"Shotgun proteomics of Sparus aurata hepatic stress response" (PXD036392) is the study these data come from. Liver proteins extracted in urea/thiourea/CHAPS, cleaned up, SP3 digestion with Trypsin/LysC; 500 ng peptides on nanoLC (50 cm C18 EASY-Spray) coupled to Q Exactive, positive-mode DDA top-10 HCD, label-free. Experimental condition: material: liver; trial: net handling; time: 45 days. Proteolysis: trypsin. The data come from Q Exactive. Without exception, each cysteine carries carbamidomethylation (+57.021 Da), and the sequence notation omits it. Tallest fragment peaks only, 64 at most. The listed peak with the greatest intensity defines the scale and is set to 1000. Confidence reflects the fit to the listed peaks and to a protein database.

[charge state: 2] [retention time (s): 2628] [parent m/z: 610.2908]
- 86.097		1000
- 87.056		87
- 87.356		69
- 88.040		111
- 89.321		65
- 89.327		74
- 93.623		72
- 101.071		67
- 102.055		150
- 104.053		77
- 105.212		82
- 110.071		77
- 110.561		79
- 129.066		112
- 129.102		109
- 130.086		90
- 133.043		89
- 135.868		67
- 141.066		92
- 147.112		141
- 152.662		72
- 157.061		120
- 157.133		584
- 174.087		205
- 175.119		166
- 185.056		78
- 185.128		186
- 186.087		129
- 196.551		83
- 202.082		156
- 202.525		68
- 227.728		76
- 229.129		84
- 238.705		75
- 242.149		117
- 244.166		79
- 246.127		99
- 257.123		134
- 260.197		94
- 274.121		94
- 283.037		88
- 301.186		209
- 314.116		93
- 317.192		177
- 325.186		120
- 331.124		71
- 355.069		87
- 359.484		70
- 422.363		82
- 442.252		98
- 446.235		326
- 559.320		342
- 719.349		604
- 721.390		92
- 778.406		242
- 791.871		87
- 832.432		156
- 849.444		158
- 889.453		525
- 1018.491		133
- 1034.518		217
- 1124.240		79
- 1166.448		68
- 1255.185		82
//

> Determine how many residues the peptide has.
11 residues in total.

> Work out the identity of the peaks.
y1 (175.119); y3 (317.192); y4 (446.235); y5 (559.320); y6 (719.349); y7 (832.432); y8 (889.453); y9 (1018.491); b2 (202.082); b3 (331.124); y2-NH3 (229.129); b2-NH3 (185.056); a1 (87.056); a2 (174.087); internal-LC-CO (246.127); internal-LC (274.121); L/I immonium (86.097); E immonium (102.055); C(cam) immonium (133.043)

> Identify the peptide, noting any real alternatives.
NSEGLCIEAAR (99%)

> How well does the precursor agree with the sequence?
The calculated m/z comes out at 610.2904, for an error of +0.6 ppm.

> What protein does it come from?
long-chain-fatty-acid--CoA ligase (zgc:101540, A0A671VUI8), residues 414 to 424.

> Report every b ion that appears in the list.
b2 and b3.